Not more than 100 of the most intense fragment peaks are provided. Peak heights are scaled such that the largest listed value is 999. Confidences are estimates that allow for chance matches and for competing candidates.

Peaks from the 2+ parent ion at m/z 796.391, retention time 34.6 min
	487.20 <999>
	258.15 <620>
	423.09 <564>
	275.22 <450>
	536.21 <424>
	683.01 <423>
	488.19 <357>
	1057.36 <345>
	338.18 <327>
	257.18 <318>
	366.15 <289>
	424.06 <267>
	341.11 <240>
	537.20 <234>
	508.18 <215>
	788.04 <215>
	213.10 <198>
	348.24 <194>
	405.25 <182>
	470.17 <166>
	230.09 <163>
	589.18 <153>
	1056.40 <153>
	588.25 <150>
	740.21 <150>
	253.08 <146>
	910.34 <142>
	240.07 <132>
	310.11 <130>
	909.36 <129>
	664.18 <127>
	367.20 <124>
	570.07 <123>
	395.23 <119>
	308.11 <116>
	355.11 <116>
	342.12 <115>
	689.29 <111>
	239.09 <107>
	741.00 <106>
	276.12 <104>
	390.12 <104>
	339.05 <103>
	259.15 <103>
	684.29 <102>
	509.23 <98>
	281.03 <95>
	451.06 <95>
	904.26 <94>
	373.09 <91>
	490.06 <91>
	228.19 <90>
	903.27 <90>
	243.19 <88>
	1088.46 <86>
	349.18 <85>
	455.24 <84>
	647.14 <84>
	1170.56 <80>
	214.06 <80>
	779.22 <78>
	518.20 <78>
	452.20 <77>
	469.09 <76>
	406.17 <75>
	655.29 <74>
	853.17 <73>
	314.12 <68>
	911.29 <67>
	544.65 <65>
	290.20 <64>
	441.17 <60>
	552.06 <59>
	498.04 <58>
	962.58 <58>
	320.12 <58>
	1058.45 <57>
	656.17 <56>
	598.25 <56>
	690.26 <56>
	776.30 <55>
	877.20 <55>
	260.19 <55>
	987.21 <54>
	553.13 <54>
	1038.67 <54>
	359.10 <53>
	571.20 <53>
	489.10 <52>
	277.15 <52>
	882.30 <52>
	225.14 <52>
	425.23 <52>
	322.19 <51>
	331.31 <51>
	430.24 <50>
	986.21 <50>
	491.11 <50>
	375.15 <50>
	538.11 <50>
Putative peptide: LDHGIFGYTTPDQK
Probability correct: 0.99
Share of listed intensity explained: 40%
Source protein: Cystathionine beta-lyase PatB (patB, Q08432)
Position in protein: 53-66
Organism: Bacillus subtilis
Measured neutral mass: 1590.767 Da
Stretches of unproven order: L1-H3, Q13-K14
Peak identities:
y4 487.20
b4 423.09
y2 275.22
b5 536.21
y4 M+1 488.19
a3 338.18
y2-H2O 257.18
b3 366.15
a5 508.18
y4-NH3 470.17
y9 1056.40
y5 588.25
b7 740.21
y8 909.36
a4 395.23
y6 689.29
y3 390.12
y3-NH3 373.09
b8 903.27
y8^2 455.24
b5-H2O 518.20
y4-H2O 469.09
a6 655.29
y6 M+1 690.26

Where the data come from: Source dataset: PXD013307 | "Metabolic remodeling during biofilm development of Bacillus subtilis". Origin (species): Bacillus subtilis subsp. subtilis NCIB 3610 = ATCC 6051 = DSM 10. The sample: strain: NCIB 3610; material: pellicle biofilm cells; time: 28 h. Enzymatic digestion was performed using trypsin. The fragments were produced by HCD. Fragment tolerance: 0.5 m/z.